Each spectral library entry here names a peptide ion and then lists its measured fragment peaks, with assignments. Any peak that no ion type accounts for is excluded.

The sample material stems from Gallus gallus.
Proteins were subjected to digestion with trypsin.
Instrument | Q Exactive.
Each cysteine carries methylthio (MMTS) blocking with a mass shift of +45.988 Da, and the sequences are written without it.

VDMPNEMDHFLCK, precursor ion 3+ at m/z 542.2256
(120.0811;999) [imm. F]
(104.0533;519) [imm. M]
(215.1060;453) [b2]
(640.2672;420) [y10^2]
(147.1120;407) [y1]
(187.1057;357) [a2]
(296.1098;250) [y2]
(110.0717;223) [imm. H]
(1182.4607;170) [y9]
(693.3174;121) [y5]
(591.7386;118) [y9^2]
(808.3411;114) [y6]
(1068.4174;113) [y8]
(556.2646;112) [y4]
(939.3823;94) [y7]
(631.7479;80) [y10-NH3^2]
(1279.5149;79) [y10]
(409.1948;70) [y3]
Conf.: almost certain, 99%

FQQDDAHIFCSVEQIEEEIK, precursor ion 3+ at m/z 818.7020
(120.0812;999) [imm. F]
(276.1370;237) [b2]
(110.0717;182) [imm. H]
(1081.4802;145) [y18-NH3^2]
(1499.6770;139) [y12]
(1017.5078;126) [y8]
(760.4097;117) [y6]
(647.3206;109) [y5]
(1352.5914;74) [y11]
(101.0713;73) [imm. Q]
(888.4569;68) [y7]
(518.2823;68) [y4]
(421.6746;67) [b7^2]
(102.0553;66) [imm. E]
(1203.5868;64) [y10]
(955.4240;47) [b8]
(938.3967;42) [b8-NH3]
(130.0837;41) [y1-NH3]
(413.1604;37) [b7-NH3^2]
(389.2386;33) [y3]
(251.1499;27) [internal HI]
(322.1871;22) [internal AHI]
Conf.: almost certain, 99%